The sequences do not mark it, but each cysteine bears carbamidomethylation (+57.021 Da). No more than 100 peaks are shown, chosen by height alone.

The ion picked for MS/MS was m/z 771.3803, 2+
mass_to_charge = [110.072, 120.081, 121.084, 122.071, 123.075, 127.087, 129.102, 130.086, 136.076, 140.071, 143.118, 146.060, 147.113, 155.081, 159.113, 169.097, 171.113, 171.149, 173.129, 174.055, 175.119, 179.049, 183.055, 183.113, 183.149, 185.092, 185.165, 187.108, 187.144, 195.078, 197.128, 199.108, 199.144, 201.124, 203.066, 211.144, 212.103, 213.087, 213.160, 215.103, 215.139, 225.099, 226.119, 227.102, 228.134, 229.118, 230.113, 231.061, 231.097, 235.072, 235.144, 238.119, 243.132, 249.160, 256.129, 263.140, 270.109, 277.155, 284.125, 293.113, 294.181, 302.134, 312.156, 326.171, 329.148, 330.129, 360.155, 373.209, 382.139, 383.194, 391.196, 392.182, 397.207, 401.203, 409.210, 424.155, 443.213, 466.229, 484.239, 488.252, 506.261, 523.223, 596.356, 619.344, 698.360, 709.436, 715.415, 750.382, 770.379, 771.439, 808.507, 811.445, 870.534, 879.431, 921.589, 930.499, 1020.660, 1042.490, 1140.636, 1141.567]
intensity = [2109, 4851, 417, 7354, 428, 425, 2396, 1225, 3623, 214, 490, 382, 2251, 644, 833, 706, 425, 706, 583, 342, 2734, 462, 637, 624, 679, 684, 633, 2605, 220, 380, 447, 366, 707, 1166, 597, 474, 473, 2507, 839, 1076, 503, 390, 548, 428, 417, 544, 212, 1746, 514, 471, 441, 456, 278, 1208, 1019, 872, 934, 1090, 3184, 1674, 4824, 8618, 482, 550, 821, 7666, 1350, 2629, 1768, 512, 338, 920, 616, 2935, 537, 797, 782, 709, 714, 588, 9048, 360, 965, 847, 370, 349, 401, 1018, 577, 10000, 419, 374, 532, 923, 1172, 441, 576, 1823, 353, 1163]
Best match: VSDVVYEMLPDFK
Reliability: very strong
Could also be: -
Formula: C71H108N14O22S
Mass error: -1.5 ppm
Cleavages seen: 11 of 12
Termini: one end was not made by the enzyme
Explained peaks:
ion	m/z
y4	506.261
b3	302.134
imm. F	120.081
y2	294.181
imm. Y	136.076
b3-H2O	284.125
b4	401.203
a4	373.209
b2	187.108
internal PD	213.087
y1-H2O	129.102
y1	147.113
y8	1042.490
internal YE	293.113
internal PDF	360.155
y1-NH3	130.086
y9	1141.567
y2-NH3	277.155
internal DV	215.103
y6	750.382
y7	879.431
y3-NH3	392.182
internal VY	263.140
y5	619.344
a2	159.113
internal YEM	424.155
internal VV	199.144
b2-H2O	169.097
internal VV-CO	171.149
internal PD-CO	185.092
internal LP-CO	183.149
internal SD	203.066
y4-H2O	488.252
internal LPD	326.171
y3	409.210
b4-H2O	383.194
internal LP	211.144
internal VY-CO	235.144
imm. F+i	121.084
internal VYEM	523.223
y3-H2O	391.196

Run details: The study covers Spodoptera frugiperda and Trichoplusia ni. Conditions of this sample: strain: Sf21; material: cells; extract: tryptic peptides, high pH reversed-phase prefractionated; method: MaxQuant Andromeda peak list, HCD FTMS. Proteins were cut into peptides with trypsin. Peaks come from MaxQuant's processed lists, in which most multiply charged fragments are given as 1+.